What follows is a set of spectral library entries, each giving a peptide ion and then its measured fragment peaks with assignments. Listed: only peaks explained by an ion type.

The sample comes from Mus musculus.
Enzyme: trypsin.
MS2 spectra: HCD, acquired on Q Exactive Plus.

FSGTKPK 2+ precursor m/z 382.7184
moz=70.066 | intensity=717 | ann=immonium P
moz=84.081 | intensity=2136 | ann=immonium K-NH3
moz=101.108 | intensity=102 | ann=immonium K
moz=120.081 | intensity=10000 | ann=immonium F
moz=129.102 | intensity=3796 | ann=y1-H2O
moz=130.086 | intensity=621 | ann=y1-NH3
moz=147.113 | intensity=817 | ann=y1
moz=207.113 | intensity=2090 | ann=a2
moz=212.140 | intensity=279 | ann=TK-H2O internal
moz=226.155 | intensity=298 | ann=y2-H2O
moz=230.150 | intensity=335 | ann=TK internal
moz=235.108 | intensity=654 | ann=b2
moz=244.166 | intensity=1082 | ann=y2
moz=269.162 | intensity=120 | ann=GTK-H2O internal
moz=287.173 | intensity=119 | ann=GTK internal
moz=372.262 | intensity=323 | ann=y3
moz=512.320 | intensity=151 | ann=y5-H2O
moz=530.330 | intensity=1953 | ann=y5
moz=599.356 | intensity=154 | ann=y6-H2O
moz=617.362 | intensity=2421 | ann=y6
How sure: very high, 99%